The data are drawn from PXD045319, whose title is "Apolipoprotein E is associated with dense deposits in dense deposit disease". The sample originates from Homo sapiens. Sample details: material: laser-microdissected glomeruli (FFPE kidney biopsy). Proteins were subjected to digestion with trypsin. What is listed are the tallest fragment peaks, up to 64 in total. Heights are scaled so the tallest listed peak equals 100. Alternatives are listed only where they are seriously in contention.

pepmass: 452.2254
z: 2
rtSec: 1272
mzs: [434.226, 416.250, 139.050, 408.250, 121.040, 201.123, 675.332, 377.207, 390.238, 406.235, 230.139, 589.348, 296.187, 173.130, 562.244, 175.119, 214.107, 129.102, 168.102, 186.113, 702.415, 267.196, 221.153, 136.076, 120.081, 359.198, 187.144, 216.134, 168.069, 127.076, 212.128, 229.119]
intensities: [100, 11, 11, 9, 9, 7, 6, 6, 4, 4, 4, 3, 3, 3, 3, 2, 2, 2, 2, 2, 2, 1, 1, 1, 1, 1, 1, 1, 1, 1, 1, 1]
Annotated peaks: y1 (175.119) | y4 (562.244) | y5 (675.332) | b2 (229.119) | a2 (201.123)
Match: EVLEEER
Assignment confidence: 0.90
Modifications: none
Chemical formula: C37H62N10O16
Calculated mass: 902.4345 Da
Matched intensity: 9%
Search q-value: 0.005
Protein match: Uncharacterized protein C11orf97 (C11orf97, A0A1B0GVM6)
Position in protein: 63-69
Precursor neutral mass: 902.436 Da